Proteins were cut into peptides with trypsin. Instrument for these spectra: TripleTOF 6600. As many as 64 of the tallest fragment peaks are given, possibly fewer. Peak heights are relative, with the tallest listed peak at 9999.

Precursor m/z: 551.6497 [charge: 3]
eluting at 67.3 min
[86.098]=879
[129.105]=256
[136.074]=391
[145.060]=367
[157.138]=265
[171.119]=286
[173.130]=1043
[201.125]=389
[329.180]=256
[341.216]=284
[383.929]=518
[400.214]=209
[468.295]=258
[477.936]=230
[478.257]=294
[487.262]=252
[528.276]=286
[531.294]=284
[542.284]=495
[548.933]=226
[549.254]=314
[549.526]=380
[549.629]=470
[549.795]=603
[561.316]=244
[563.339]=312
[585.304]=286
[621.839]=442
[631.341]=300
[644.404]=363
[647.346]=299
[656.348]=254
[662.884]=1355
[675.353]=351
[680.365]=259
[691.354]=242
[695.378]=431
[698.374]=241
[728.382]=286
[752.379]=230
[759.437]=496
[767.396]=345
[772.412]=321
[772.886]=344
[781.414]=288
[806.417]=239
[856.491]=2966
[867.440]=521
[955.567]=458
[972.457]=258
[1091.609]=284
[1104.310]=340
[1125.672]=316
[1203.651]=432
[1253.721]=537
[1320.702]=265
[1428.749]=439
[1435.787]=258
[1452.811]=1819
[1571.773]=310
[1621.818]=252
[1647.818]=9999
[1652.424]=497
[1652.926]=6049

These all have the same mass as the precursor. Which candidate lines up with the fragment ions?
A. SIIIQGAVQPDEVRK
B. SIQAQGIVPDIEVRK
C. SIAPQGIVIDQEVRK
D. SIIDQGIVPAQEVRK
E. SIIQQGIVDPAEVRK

B, sequence SIQAQGIVPDIEVRK. Matches (b and y ions) = 3 for A, 15 for B, 2 for C, 2 for D and 2 for E.

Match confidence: confident, 99%
Annotated peaks: 86.098 imm. L/I | 173.130 a2 | 201.125 b2 | 329.180 b3 | 400.214 b4 | 528.276 b5 | 563.339 y10^2+ | 585.304 b6 | 644.404 y5 | 662.884 y12^2+ | 680.365 b7-H2O | 698.374 b7 | 759.437 y6 | 856.491 y7 | 955.567 y8 | 1125.672 y10 | 1253.721 y11 | 1435.787 y13-NH3 | 1452.811 y13 | 1652.926 precursor